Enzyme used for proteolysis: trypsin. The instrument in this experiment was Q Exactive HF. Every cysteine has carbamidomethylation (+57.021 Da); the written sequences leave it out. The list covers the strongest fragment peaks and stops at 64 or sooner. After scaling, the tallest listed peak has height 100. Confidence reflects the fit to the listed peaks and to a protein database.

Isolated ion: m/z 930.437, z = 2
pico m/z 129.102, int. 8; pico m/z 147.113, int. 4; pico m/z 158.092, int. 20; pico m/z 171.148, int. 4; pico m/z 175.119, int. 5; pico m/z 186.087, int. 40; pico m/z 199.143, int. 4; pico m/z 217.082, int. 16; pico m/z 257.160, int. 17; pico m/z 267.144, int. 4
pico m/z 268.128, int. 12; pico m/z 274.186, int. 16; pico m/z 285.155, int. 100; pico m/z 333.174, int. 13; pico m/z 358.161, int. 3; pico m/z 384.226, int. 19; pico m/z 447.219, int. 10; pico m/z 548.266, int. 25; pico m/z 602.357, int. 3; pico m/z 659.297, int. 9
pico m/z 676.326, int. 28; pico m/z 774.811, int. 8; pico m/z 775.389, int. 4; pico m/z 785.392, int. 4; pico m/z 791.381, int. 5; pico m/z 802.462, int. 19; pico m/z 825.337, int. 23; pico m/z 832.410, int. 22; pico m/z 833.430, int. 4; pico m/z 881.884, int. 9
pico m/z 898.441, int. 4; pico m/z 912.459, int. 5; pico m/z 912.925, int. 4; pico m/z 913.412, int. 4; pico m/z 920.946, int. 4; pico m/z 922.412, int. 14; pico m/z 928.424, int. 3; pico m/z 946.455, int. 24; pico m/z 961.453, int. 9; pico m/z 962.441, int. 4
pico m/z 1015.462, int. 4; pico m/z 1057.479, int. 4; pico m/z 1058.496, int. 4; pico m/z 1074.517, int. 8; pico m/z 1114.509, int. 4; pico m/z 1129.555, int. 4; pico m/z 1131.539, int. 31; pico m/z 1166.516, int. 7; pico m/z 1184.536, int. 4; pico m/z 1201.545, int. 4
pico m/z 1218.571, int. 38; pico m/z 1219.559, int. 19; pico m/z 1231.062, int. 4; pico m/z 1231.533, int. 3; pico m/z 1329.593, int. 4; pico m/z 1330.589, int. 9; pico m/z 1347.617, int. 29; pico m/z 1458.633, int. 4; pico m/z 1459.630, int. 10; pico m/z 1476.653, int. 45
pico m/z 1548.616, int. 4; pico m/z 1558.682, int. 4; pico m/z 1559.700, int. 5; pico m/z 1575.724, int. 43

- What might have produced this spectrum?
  {"NAVVEESGQNGVQTNGEK": "99%"}

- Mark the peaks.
  - y1, 147.113
- y3, 333.174
- y4, 447.219
- y5, 548.266
- y6, 676.326
- y7, 775.389
- y8, 832.410
- y9, 946.455
- y10, 1074.517
- y11, 1131.539
- y12, 1218.571
- y13, 1347.617
- y14, 1476.653
- y15, 1575.724
- b2, 186.087
- b3, 285.155
- b4, 384.226
- y1-H2O, 129.102
- y6-NH3, 659.297
- y10-NH3, 1057.479
- y11-NH3, 1114.509
- y12-NH3, 1201.545
- y13-H2O, 1329.593
- y13-NH3, 1330.589
- y14-H2O, 1458.633
- y14-NH3, 1459.630
- y15-NH3, 1558.682
- b3-H2O, 267.144
- b3-NH3, 268.128
- a2, 158.092
- a3, 257.160
- internal-VV-CO, 171.148
- internal-VV, 199.143
- internal-ES, 217.082
- internal-VEE, 358.161

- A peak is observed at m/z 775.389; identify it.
  mz=775.389; ion=y7; description=the last 7 residues (VQTNGEK), charge 1+

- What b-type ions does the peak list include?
  b2, b3 and b4.